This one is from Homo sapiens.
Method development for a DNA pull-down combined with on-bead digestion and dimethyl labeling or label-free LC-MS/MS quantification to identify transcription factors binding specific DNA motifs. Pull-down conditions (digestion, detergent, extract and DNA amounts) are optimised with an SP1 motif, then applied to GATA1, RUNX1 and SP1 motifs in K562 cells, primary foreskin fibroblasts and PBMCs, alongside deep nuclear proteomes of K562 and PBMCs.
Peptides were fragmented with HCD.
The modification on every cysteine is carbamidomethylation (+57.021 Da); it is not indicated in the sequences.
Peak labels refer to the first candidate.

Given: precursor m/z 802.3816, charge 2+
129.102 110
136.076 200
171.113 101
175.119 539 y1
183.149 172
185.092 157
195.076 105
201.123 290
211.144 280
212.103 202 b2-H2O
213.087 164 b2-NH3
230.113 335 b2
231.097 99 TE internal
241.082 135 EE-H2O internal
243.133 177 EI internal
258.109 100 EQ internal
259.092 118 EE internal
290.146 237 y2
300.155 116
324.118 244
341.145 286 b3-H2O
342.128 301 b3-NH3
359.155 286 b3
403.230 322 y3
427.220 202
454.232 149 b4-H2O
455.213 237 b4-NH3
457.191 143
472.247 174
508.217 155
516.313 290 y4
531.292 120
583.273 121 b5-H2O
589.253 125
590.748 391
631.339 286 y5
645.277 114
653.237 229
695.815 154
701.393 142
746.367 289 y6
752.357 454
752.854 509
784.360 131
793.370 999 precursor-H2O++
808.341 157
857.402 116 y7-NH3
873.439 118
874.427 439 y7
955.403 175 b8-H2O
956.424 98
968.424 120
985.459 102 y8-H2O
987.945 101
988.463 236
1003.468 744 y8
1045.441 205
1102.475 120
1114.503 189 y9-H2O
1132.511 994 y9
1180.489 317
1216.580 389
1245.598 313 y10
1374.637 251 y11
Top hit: QTEIEEQDDILDR
How sure: 90%
Runners-up: none close
Monoisotopic mass: 1602.7373 Da
Intensity explained: 57%
From protein: Synaptosomal-associated protein 29 (SNAP29, O95721)
Location: 224-236